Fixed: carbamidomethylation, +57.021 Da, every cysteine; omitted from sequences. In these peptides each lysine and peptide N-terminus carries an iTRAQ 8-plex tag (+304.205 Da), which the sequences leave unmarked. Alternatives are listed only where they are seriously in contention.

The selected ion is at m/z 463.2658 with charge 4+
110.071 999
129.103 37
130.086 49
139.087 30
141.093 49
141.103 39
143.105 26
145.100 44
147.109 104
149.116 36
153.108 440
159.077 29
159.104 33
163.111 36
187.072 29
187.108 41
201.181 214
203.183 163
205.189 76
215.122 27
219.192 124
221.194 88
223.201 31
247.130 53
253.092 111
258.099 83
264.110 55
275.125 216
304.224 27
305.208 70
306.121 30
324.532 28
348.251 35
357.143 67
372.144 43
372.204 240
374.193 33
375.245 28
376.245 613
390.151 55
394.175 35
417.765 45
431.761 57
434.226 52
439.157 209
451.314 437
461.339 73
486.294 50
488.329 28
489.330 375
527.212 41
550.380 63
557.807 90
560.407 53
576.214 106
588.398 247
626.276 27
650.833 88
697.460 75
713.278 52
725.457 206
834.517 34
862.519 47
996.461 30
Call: ALVHHHDADVK
Posterior probability: 99%
Mods: only the fixed ones | Mass error: -4.3 ppm | Explained intensity: 65% | Order not fixed by the main ion series: H6-D7, A8-D9
What each peak is: 110.07 is Imm-H, 159.08 is int DA-CO, 187.07 is int DA, 247.13 is int HH-CO, 253.09 is int HD, 275.13 is int HH, 305.21 is intact tag, 348.25 is a1, 372.20 is b7+++, 374.19 is int VHH, 376.25 is b1, 390.15 is int HHD, 431.76 is b5++, 434.23 is b9+++, 439.16 is int HDAD, 451.31 is y1, 461.34 is a2, 489.33 is b2, 550.38 is y2, 557.81 is b7++, 560.41 is a3, 588.40 is b3, 650.83 is b9++, 697.46 is a4, 725.46 is b4, 834.52 is a5, 862.52 is b5

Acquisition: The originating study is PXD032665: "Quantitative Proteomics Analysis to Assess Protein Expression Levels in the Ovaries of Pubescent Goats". Sample origin: Capra hircus. The sample was digested using trypsin. Source instrument: Q Exactive HF.